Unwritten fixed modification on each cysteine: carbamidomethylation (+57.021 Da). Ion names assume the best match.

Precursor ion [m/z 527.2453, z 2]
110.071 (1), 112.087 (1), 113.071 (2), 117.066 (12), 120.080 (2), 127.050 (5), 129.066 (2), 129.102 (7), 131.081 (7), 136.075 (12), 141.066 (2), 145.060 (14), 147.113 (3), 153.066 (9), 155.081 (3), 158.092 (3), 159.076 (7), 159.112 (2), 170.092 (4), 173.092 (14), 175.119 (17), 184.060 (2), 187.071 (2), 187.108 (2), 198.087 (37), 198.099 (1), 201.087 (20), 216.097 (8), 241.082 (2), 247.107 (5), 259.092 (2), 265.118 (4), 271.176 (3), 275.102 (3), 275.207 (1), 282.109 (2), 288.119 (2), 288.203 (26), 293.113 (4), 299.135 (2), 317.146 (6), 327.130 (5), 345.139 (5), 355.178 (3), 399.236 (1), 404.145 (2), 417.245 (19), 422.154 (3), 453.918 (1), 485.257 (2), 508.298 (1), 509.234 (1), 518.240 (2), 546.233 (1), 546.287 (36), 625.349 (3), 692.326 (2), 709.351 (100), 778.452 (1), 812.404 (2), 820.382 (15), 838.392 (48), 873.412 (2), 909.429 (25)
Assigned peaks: 175.12 [y1 +R]; 288.20 [y2 +L]; 417.25 [y3 +E]; 546.29 [y4 +E]; 709.35 [y5 +Y]; 355.18 [y5 2+]; 838.39 [y6 +E]; 909.43 [y7 +A]; 145.06 [b2 +GS]; 216.10 [b3 +A]; 345.14 [b4 +E]; 158.09 [y1-NH3]; 271.18 [y2-NH3]; 399.24 [y3-H2O]; 692.33 [y5-NH3]; 820.38 [y6-H2O]; 127.05 [b2-H2O]; 198.09 [b3-H2O]; 327.13 [b4-H2O]; 117.07 [a2]; 317.15 [a4]; 518.24 [precursor-H2O 2+]; 131.08 [int SA-CO]; 141.07 [int SA-H2O]; 159.08 [int SA]; 173.09 [int AE-CO]; 201.09 [int AE]; 241.08 [int EE-H2O]; 259.09 [int EE]; 265.12 [int EY-CO]; 275.10 [int EY-H2O]; 288.12 [int SAE]; 293.11 [int EY]; 404.15 [int EYE-H2O]; 422.15 [int EYE]; 112.09 [immonium R-NH3]; 136.08 [immonium Y]
Likeliest peptide: GSAEYEELR [secure, 99%]
Modifications: none; Elemental formula: C44H68N12O18; Monoisotopic mass: 1052.4775 Da; Intensity explained: 88%; Backbone bonds with an ion: 7 of 8; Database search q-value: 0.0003; Measured neutral mass: 1052.476 Da

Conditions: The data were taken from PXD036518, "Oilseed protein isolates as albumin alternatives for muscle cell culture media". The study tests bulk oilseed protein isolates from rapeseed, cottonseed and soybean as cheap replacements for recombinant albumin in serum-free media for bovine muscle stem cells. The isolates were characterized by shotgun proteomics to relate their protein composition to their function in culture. Enzyme used for proteolysis: trypsin. Precursors were fragmented using HCD; instrument: Orbitrap Exploris 480.